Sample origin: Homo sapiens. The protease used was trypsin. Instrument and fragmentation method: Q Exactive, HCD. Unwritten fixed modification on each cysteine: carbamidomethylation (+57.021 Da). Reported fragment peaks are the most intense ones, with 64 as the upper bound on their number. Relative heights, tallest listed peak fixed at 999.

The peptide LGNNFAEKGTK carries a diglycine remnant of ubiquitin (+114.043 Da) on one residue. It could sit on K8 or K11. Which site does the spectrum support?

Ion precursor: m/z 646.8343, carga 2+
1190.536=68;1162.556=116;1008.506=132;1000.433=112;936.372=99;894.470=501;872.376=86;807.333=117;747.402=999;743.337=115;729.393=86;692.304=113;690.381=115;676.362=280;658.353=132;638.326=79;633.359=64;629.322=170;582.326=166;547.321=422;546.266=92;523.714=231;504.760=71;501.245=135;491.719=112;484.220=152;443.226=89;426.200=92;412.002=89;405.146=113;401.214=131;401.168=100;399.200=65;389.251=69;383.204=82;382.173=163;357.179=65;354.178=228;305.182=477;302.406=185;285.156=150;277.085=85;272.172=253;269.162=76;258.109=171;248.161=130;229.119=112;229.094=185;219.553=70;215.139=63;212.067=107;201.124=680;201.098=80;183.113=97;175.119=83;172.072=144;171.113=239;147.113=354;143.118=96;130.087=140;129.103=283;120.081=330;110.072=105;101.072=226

The site turns out to be K8: LGNNFAEK(gg)GTK. It is K8, and not K11, that fits y1+ at 147.113, y2+ at 248.161 and y3+ at 305.182.

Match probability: 99%
Fragment matches: 147.113 y1+ | 248.161 y2+ | 305.182 y3+ | 547.321 y4+ | 676.362 y5+ | 747.402 y6+ | 894.470 y7+ | 1008.506 y8+ | 504.760 y8++ | 171.113 b2+ | 285.156 b3+ | 399.200 b4+ | 546.266 b5+ | 129.103 y1-H2O+ | 130.087 y1-NH3+ | 658.353 y5-H2O+ | 729.393 y6-H2O+ | 1162.556 y10-NH3+ | 382.173 b4-NH3+ | 143.118 a2+ | 638.326 precursor-NH3++ | 172.072 GN internal | 201.098 NN-CO internal | 229.094 NN internal | 383.204 K(gg)GT-H2O internal | 401.214 K(gg)GT internal | 443.226 AEK(gg) internal | 120.081 F immonium